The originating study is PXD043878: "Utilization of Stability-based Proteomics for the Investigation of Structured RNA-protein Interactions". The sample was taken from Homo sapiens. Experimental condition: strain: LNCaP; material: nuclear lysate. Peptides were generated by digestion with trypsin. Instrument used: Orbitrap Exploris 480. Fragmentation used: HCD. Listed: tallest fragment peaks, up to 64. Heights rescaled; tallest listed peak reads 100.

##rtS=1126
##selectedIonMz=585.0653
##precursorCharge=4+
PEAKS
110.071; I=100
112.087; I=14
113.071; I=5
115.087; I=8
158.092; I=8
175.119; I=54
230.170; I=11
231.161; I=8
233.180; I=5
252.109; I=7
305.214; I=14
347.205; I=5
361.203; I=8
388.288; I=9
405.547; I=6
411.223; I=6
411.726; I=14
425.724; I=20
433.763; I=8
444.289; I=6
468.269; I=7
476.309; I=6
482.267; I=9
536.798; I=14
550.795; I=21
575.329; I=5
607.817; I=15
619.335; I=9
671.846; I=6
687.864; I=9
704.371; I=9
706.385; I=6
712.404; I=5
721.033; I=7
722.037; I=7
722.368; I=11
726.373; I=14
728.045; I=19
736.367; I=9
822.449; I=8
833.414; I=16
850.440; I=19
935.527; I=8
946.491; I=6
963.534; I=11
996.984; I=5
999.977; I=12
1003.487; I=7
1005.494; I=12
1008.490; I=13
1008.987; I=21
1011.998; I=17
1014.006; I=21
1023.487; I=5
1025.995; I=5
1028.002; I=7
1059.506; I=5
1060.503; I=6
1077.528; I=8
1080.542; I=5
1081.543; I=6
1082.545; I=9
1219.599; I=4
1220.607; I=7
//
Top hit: (tmtpro)-RMEELHNQEMQK(tmtpro)R (firm)
Modified residues: a TMTpro tag on the N-terminus and a TMTpro tag on K12 | Elemental formula: C85[13C]14H167N27[15N]4O29S2 | Error: -0.7 ppm | Share of listed intensity explained: 55% | Bond coverage: 9 of 12 | From protein: Splicing factor, proline- and glutamine-rich (SFPQ, P23246) | Position in protein: 548-560 | Taxon: Homo sapiens | Observed mass: 2336.232 Da
Ion assignments:
imm H 110.07
imm R-NH3 112.09
y1-NH3 158.09
y1 175.12
b1²⁺ 231.16
HN internal 252.11
whole tag 305.21
b3²⁺ 361.20
b7³⁺ 405.55
b4²⁺ 425.72
y4²⁺ 433.76
b5²⁺ 482.27
b6²⁺ 550.80
b2-NH3 575.33
b7²⁺ 607.82
y7²⁺ 619.34
b8²⁺ 671.85
y8²⁺ 687.86
b3-NH3 704.37
b9²⁺ 736.37
a4 822.45
b4-NH3 833.41
b4 850.44
a5 935.53
b5-NH3 946.49
b5 963.53